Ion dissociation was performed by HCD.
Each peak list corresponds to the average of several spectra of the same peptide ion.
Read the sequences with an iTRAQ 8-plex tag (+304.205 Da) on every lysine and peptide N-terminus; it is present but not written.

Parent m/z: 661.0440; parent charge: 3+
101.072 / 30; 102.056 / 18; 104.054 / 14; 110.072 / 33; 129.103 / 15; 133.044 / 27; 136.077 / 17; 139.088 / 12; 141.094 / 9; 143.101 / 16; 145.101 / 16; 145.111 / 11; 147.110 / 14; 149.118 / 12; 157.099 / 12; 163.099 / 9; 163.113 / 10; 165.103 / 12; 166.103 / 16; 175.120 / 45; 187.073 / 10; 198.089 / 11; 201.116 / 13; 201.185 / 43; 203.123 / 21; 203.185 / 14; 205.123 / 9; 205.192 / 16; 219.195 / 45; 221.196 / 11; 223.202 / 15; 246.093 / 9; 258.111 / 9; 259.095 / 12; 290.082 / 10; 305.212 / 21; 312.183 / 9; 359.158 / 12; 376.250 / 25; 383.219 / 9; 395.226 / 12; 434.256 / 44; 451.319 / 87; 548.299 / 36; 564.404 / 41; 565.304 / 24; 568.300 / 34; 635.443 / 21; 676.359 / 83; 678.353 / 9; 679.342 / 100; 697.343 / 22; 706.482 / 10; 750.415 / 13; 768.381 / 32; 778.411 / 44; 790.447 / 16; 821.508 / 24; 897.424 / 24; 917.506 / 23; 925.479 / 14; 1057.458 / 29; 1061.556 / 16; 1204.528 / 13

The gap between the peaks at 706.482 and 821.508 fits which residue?
It works out to 115.026, which fits aspartate (D) (residue mass 115.027).

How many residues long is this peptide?
14 residues in total.

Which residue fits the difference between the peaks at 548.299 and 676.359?
A residue mass of 128.059, that of glutamine (Q), matches the observed gap of 128.060.

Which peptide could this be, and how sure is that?
AGDQIQSGVDAAIK
Certainty: very strong

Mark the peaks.
101.072 is imm. Q | 258.111 is internal DAA | 305.212 is intact tag | 359.158 is internal SGVD | 376.250 is b1 | 451.319 is y1 | 548.299 is b3 | 564.404 is y2 | 635.443 is y3 | 676.359 is b4 | 706.482 is y4 | 821.508 is y5 | 917.506 is b6 | 1061.556 is b8

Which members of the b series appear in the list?
b1, b3, b4, b6 and b8.

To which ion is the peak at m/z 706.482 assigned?
m/z 706.482 = y4; the last 4 residues (AAIK), charge 1+.